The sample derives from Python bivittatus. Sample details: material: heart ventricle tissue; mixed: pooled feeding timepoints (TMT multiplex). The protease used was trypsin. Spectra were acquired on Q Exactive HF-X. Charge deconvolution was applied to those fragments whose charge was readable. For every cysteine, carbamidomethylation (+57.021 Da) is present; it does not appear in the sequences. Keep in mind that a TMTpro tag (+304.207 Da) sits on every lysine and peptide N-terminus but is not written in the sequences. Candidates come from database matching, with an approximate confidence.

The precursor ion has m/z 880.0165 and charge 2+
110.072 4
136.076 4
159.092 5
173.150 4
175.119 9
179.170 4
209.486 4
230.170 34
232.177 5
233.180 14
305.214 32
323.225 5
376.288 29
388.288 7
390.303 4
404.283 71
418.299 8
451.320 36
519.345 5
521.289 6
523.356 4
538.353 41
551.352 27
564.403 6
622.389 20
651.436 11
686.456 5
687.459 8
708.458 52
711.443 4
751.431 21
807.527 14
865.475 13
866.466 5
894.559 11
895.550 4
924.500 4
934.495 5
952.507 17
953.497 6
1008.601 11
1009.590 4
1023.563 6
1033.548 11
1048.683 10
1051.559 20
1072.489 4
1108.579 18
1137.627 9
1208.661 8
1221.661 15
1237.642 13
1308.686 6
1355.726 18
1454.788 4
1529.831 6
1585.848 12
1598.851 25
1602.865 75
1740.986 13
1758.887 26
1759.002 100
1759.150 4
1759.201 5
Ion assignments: {"y1 +K": 451.320, "y2 +S": 538.353, "y3 +L": 651.436, "y4 +G": 708.458, "y5 +V": 807.527, "y6 +S": 894.559, "y7 +N": 1008.601, "b1 +V": 404.283, "b2 +F": 551.352, "b3 +A": 622.389, "b4 +E": 751.431, "b5 +N": 865.475, "b6 +S": 952.507, "b6-H2O": 934.495, "a1": 376.288, "a2": 523.356, "whole tag": 305.214}
Likeliest peptide: VFAENSVGLSK
How sure: confident
Not ruled out: none
PTMs: only the fixed ones | Theoretical neutral mass: 1758.0173 Da | Precursor error: +0.7 ppm | Cleavages seen: 10 of 10 | From protein: Titin (TTN, A0A9F5I8Y1) | Location: 17072-17082 | Organism: Python bivittatus | Observed mass: 1758.018 Da